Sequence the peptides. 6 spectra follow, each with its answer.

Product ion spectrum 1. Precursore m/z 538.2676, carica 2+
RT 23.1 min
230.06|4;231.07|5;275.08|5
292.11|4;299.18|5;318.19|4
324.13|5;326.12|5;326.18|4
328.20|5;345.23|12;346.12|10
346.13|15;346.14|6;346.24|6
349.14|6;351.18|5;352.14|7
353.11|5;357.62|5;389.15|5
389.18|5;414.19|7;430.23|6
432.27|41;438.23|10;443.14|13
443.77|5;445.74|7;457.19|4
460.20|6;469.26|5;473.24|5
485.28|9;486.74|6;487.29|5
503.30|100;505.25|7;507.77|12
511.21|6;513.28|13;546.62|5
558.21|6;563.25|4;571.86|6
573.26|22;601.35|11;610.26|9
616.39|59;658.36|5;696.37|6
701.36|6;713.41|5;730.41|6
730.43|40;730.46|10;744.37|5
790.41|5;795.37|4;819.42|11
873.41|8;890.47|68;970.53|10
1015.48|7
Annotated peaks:
mz,ion
345.23,y3 +LGR
432.27,y4 +S
503.30,y5 +A
616.39,y6 +L
730.43,y7 +N
890.47,y8 +C(cam)
445.74,y8 2+
346.12,b3 +ANC(cam)
573.26,b5 +NL
328.20,y3-NH3
713.41,y7-NH3
443.14,b4-NH3
Top candidate: ANC(cam)NLASLGR
Chance of being right: 0.90
Calculated mass: 1074.5240 Da; Share of listed intensity explained: 53%; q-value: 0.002

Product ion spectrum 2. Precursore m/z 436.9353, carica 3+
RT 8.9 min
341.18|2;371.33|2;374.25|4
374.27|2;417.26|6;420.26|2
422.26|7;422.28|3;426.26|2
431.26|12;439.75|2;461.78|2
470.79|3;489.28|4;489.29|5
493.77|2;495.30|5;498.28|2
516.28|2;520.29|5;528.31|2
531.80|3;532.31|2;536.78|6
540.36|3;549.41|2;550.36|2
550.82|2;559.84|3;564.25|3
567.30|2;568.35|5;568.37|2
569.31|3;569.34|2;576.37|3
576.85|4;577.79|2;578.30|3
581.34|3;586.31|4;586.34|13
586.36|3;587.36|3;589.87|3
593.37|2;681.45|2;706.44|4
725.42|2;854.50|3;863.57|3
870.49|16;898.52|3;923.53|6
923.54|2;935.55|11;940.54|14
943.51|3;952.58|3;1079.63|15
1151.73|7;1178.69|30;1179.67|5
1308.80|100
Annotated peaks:
mz,ion
374.25,y3 +KAR
489.28,y4 +D
586.34,y5 +P
940.54,y8 +PTR
935.55,b8
532.31,b9 2+ +K
569.31,y5-NH3
725.42,y6-NH3
923.53,y8-NH3
1079.63,y9-NH3
1178.69,y10-NH3
706.44,b6-NH3
431.26,p-NH3 3+
1308.80,p
567.30,internal PTRPD
Top candidate: LVRPTRPDKAR
Chance of being right: 0.99
Calculated mass: 1307.7786 Da; Share of listed intensity explained: 57%; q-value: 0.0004

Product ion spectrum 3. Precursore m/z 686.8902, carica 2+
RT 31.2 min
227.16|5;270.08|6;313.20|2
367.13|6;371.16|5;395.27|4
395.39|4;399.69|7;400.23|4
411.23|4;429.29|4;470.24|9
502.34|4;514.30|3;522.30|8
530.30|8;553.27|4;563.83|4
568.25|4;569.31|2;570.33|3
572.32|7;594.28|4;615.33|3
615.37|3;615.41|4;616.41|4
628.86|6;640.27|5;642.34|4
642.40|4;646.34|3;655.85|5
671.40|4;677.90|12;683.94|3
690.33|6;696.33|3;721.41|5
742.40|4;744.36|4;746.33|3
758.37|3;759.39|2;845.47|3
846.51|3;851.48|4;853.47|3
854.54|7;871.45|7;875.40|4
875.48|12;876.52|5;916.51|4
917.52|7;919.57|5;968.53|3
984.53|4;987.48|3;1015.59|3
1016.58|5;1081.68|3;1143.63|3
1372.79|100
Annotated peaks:
mz,ion
502.34,y4
615.41,y5 +L
845.47,y7 +DD
916.51,y8 +A
1015.59,y9 +V
1143.63,y10 +Q
572.32,y10 2+
758.37,b7
871.45,b8 +L
984.53,b9 +I
677.90,p-H2O 2+
Top candidate: KTQVADDLILEK
Chance of being right: 0.90
Calculated mass: 1371.7609 Da; Share of listed intensity explained: 14%; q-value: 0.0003

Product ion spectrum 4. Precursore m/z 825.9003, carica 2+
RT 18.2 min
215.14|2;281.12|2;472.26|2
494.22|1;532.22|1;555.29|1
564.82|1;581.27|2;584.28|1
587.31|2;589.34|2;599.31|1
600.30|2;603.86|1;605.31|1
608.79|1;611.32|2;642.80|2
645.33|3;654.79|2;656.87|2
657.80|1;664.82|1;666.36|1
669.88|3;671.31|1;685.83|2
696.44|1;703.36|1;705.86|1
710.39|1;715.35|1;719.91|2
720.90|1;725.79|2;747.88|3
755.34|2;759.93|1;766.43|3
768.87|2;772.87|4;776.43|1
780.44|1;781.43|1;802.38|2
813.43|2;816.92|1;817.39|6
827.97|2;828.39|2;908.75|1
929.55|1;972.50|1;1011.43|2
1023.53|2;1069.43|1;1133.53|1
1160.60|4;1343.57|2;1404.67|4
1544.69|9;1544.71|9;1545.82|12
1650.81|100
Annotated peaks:
mz,ion
780.44,y6
1023.53,y8 +NE
1160.60,y9 +H
1404.67,y11 +DE
817.39,p-NH3 2+
Top candidate: FVDEHNEKNLSYR
Chance of being right: 0.90
Calculated mass: 1649.7798 Da; Share of listed intensity explained: 7%; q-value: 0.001

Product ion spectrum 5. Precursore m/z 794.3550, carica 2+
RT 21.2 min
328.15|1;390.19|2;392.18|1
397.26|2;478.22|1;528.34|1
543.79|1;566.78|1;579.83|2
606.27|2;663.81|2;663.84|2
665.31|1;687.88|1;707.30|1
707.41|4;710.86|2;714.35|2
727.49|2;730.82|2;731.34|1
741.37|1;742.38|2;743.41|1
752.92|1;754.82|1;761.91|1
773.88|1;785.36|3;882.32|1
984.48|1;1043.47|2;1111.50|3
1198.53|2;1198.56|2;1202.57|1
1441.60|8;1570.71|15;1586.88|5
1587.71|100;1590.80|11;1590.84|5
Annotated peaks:
mz,ion
397.26,y3 +LHK
707.41,y5 +YF
1111.50,y8 +EC(cam)D
1198.53,y9 +S
663.81,y10 2+ +K
714.35,y11 2+ +T
390.19,b3 +C(cam)TK
606.27,b5 +SE
1441.60,b11
785.36,p-H2O 2+
1587.71,p
Top candidate: C(cam)TKSEC(cam)DYFLHK
Chance of being right: 0.90
Calculated mass: 1586.6857 Da; Share of listed intensity explained: 63%; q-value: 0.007

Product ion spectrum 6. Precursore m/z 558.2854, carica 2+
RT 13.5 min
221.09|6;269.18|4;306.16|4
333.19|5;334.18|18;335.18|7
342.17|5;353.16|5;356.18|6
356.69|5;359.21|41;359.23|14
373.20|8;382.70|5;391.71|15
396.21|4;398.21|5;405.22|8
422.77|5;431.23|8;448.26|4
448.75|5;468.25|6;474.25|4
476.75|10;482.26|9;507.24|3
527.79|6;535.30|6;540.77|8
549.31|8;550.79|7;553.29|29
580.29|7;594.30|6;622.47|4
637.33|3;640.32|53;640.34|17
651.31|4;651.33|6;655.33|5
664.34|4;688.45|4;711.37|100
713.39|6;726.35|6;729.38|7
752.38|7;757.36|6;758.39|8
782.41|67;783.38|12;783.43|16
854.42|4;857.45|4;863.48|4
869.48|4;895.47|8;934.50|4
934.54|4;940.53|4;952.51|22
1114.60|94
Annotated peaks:
mz,ion
553.29,y5
640.32,y6 +S
711.37,y7 +A
356.18,y7 2+
782.41,y8 +A
391.71,y8 2+
895.47,y9 +L
952.51,y10 +G
476.75,y10 2+
221.09,b2 +YG
334.18,b3 +L
405.22,b4 +A
757.36,b8
854.42,b9 +P
342.17,y3-NH3
382.70,y8-H2O 2+
934.50,y10-H2O
468.25,y10-NH3 2+
353.16,internal ASGH
Top candidate: YGLAASGHPSR
Chance of being right: 0.99
Calculated mass: 1114.5520 Da; Share of listed intensity explained: 48%; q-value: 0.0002

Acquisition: Species sampled: Arabidopsis thaliana. The sample: material: seedlings; time: 10 days; extract: anti-GFP immunoprecipitation. Enzyme used for proteolysis: trypsin. Instrument: timsTOF Pro (fragmentation by CID).